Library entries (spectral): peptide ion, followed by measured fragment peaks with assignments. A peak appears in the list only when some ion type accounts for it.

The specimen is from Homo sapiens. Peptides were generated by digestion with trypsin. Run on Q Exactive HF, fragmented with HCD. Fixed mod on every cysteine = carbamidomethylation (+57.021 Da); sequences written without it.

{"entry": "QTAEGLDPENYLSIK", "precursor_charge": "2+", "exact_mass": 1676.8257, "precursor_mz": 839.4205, "mz": [101.071, 102.056, 129.103, 130.087, 136.076, 147.113, 155.082, 173.092, 199.109, 201.087, 202.119, 212.103, 213.088, 216.098, 226.083, 227.103, 230.114, 244.093, 258.109, 260.198, 283.140, 286.139, 341.145, 342.130, 347.229, 413.166, 460.312, 504.207, 623.381, 697.315, 737.419, 830.411, 946.496, 963.514, 1078.540, 1248.641], "I": [10, 24, 11, 8, 34, 27, 7, 7, 6, 47, 7, 37, 10, 6, 8, 10, 34, 27, 38, 7, 12, 9, 10, 9, 28, 6, 11, 7, 8, 37, 14, 22, 35, 100, 46, 27], "ann": ["a1", "immonium E", "y1-H2O", "y1-NH3", "immonium Y", "y1", "internal-TA-H2O", "internal-TA", "internal-PE-CO", "internal-AE", "a2", "b2-H2O", "b2-NH3", "internal-EN-CO", "internal-EN-H2O", "internal-PE", "b2", "internal-EN", "internal-AEG", "y2", "b3-H2O", "internal-GLD", "internal-PEN", "internal-DPE", "y3", "b4-NH3", "y4", "internal-PENY", "y5", "b7-H2O", "y6", "parent-H2O^2", "y8-NH3", "y8", "y9", "y11"]}
ID confidence: high, 99%

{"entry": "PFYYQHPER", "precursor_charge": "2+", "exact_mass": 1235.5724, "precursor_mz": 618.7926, "mz": [110.072, 120.081, 129.114, 136.076, 175.119, 217.134, 245.128, 261.123, 384.187, 401.214, 408.193, 415.199, 538.272, 666.332, 829.393, 992.456, 1139.524], "I": [32, 11, 7, 44, 40, 100, 62, 40, 8, 34, 10, 9, 38, 13, 52, 57, 12], "ann": ["immonium H", "immonium F", "immonium R", "immonium Y", "y1", "a2", "b2", "y4-NH3^2", "y3-NH3", "y3", "b3", "y6^2", "y4", "y5", "y6", "y7", "y8"]}
ID confidence: high, 99%

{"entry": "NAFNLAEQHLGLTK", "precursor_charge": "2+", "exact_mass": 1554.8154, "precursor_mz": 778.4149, "mz": [110.072, 120.081, 129.102, 130.086, 147.113, 158.092, 169.061, 186.087, 248.161, 314.171, 316.130, 333.155, 418.267, 531.349, 668.410, 925.519, 996.549, 1109.633, 1223.675], "I": [29, 100, 23, 10, 11, 54, 7, 61, 27, 38, 10, 39, 28, 25, 9, 8, 48, 9, 13], "ann": ["immonium H", "immonium F", "y1-H2O", "y1-NH3", "y1", "a2", "b2-NH3", "b2", "y2", "internal-LAE", "b3-NH3", "b3", "y4", "y5", "y6", "y8", "y9", "y10", "y11"]}
ID confidence: high, 99%